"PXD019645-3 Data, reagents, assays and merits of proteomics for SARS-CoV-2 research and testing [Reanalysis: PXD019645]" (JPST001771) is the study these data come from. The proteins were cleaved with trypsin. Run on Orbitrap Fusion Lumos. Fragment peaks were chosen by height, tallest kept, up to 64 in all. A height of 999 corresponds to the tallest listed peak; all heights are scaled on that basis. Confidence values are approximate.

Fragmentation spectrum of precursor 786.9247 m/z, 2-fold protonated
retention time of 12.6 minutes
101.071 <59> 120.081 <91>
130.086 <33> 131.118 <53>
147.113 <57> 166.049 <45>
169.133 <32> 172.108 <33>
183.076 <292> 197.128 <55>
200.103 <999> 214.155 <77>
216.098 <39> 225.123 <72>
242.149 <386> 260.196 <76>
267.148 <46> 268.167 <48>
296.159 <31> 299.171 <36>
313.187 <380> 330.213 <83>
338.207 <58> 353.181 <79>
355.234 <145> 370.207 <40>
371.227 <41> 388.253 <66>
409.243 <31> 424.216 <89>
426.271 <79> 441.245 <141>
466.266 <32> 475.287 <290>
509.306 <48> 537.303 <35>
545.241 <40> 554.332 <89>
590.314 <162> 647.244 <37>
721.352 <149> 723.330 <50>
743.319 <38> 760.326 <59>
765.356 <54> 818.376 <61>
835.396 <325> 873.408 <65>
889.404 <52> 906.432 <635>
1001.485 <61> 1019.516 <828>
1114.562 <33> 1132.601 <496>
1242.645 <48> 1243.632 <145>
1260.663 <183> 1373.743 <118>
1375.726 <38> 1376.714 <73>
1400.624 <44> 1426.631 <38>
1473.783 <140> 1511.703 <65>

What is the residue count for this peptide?
Its length is 14 residues.

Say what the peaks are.
  147.113 y1 +K
  260.196 y2 +L
  388.253 y3 +Q
  475.287 y4 +S
  590.314 y5 +D
  721.352 y6 +M
  835.396 y7 +N
  906.432 y8 +A
  1019.516 y9 +L
  1132.601 y10 +I
  1260.663 y11 +Q
  1373.743 y12 +L
  200.103 b2 +AQ
  313.187 b3 +L
  441.245 b4 +Q
  554.332 b5 +I
  130.086 y1-17
  371.227 y3-17
  818.376 y7-17
  889.404 y8-17
  1242.645 y11-18
  1243.632 y11-17
  183.076 b2-17
  296.159 b3-17
  424.216 b4-17
  537.303 b5-17
  172.108 a2
  214.155 int. QL-28
  216.098 int. SQ
  242.149 int. QL
  299.171 int. LAN
  355.234 int. LQI
  370.207 int. QLQ
  426.271 int. QILA
  101.071 Q immonium

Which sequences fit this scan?
- AQLQILANMDSQLK (near certain)

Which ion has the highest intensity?
The peak at m/z 200.103 belongs to b2, i.e. the first 2 residues (AQ), charge 1+.

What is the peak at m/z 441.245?
What appears at m/z 441.245 is b4, namely the first 4 residues (AQLQ), charge 1+.

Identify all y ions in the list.
y1, y2, y3, y4, y5, y6, y7, y8, y9, y10, y11 and y12.